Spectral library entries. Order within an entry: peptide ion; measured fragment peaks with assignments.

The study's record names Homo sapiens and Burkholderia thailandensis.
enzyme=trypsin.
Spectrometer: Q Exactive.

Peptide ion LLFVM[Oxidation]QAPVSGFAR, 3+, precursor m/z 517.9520
101.0710 = 14 immonium Q
120.0810 = 17 immonium F
136.0760 = 3
165.0690 = 4
169.1340 = 21 internal PV-CO
175.1190 = 9 y1
197.1290 = 7 internal PV
199.1810 = 27 a2
219.1490 = 5
221.1280 = 3
227.1750 = 17 b2
229.1310 = 3 y2-NH3
247.1110 = 4 internal VM[Oxidation]
276.1010 = 13 internal M[Oxidation]Q
287.1920 = 4
310.6770 = 12
319.1900 = 7
342.7070 = 3
347.1380 = 6 internal M[Oxidation]QA
367.2030 = 12 y7^2
374.2450 = 8 b3
374.7060 = 5
375.1700 = 4 internal VM[Oxidation]Q
393.2250 = 4 y3
394.1790 = 7 internal FVM[Oxidation]
450.2460 = 14 y4
473.3150 = 8 b4
507.2640 = 5 internal LFVM[Oxidation]
522.2360 = 4 internal FVM[Oxidation]Q
537.2780 = 57 y5
593.2750 = 7
620.3470 = 10 b5
636.3460 = 15 y6
637.3620 = 9
716.3770 = 4 y7-NH3
733.3990 = 100 y7
748.4050 = 9 b6
804.4350 = 7 y8
819.4440 = 6 b7
932.4950 = 4 y9
Reliability: very strong, 99%

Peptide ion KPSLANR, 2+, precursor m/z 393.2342
101.1080 = 6 a1
111.0920 = 2
112.0870 = 2 immonium R-NH3
129.1020 = 30
149.0230 = 2
157.0970 = 3 internal PS-CO
158.0920 = 2 y1-NH3
165.1390 = 3
167.0810 = 1 internal PS-H2O
173.1280 = 1
175.1190 = 8 y1
181.1330 = 2
185.0920 = 4 internal PS
208.1440 = 2 b2-H2O
209.1290 = 5 b2-NH3
210.0250 = 8
212.0410 = 3
226.1550 = 9 b2
255.1090 = 2
272.1350 = 2 y2-NH3
280.1650 = 2 internal PSL-H2O
289.1610 = 1 y2
298.1750 = 1 internal PSL
329.1880 = 24 y6^2
336.1980 = 2
343.1730 = 2 y3-NH3
360.1990 = 8 y3
369.2150 = 1 internal PSLA
375.7170 = 3
384.2300 = 9 p-H2O^2
384.7240 = 18 p-NH3^2
473.2830 = 10 y4
541.2960 = 2
542.3000 = 7 y5-H2O
560.3150 = 40 y5
570.3000 = 2
639.3570 = 5 y6-H2O
640.3460 = 5 y6-NH3
657.3680 = 100 y6
685.3650 = 1
Reliability: very strong, 99%

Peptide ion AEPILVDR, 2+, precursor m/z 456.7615
102.0550 = 13 immonium E
120.0810 = 5
129.1020 = 14
130.0860 = 6
136.0760 = 4
140.0710 = 10
147.1130 = 11
155.0820 = 12
173.0920 = 52 a2
175.1190 = 29 y1
183.1490 = 70 internal PI-CO
184.1080 = 12
185.0920 = 11
201.0870 = 28 b2
202.1190 = 5
211.1440 = 40 internal PI
212.1030 = 8
230.1140 = 4
244.1650 = 10
260.1970 = 19
273.1190 = 4 y2-NH3
290.1450 = 4 y2
324.2280 = 8 internal PIL
326.1710 = 6
341.7100 = 10
344.1820 = 9
356.7210 = 67 y6^2
389.2140 = 22 y3
423.2240 = 25
447.2600 = 5
502.2990 = 100 y4
585.3610 = 11
598.3650 = 4
615.3820 = 35 y5
634.3180 = 5
642.4290 = 9
670.4240 = 11
672.4040 = 4
682.4130 = 25
712.4350 = 73 y6
Reliability: very strong, 99%

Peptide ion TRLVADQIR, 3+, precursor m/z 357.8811
101.0720 = 10 immonium Q
120.0810 = 16
133.0610 = 8
141.0660 = 8
158.0930 = 16 y1-NH3
159.0770 = 7 internal AD-CO
162.1000 = 8
175.1190 = 65 y1
177.0910 = 9
178.0950 = 10
185.1650 = 11
187.0720 = 20 internal AD
197.1290 = 8
212.6550 = 8
221.6610 = 57
227.6240 = 16
241.1300 = 39 b2-NH3
244.0930 = 15 internal DQ
249.1850 = 20
250.1880 = 69
257.1800 = 14
257.2480 = 9
257.6350 = 8 y4-NH3^2
258.1560 = 69 b2
271.1770 = 12 b5^2
288.2030 = 57 y2
343.2450 = 25 a3
371.2400 = 100 b3
398.2500 = 8 y3-H2O
399.2350 = 54 y3-NH3
416.2620 = 72 y3
442.3160 = 33 a4
470.3090 = 96 b4
513.3520 = 13 a5
514.2630 = 27 y4-NH3
531.2890 = 76 y4
541.3470 = 29 b5
567.2900 = 11
602.3260 = 57 y5
656.3740 = 17 b6
Reliability: very strong, 99%